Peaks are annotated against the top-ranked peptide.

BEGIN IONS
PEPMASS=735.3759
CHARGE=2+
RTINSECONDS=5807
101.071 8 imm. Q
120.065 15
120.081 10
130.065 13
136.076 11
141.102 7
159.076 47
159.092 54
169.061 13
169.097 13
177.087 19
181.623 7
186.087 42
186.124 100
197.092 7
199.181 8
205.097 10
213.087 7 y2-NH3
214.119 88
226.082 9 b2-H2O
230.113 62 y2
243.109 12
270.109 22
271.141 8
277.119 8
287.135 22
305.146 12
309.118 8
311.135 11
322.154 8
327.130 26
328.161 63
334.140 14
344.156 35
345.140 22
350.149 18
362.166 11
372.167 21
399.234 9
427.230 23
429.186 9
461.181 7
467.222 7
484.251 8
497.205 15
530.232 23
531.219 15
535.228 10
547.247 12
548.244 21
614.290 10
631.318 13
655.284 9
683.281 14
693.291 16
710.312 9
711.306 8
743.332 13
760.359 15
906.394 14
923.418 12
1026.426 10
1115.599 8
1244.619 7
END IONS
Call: DQVTAEDVGIVIPN
Estimated probability: 0.40
Also possible: DQTVAEDVGIVIPN 0.05
Neutral mass: 1468.737 Da

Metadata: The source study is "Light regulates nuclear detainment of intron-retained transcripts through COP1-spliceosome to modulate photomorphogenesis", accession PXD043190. Sample species: Arabidopsis thaliana. Sample details: genotype: DCS2 overexpression (YFP tag); treatment: immunoprecipitation bait DCS2 (YFP tag). Digestion was done with trypsin. Mass spectrometer Orbitrap Fusion, fragmentation HCD.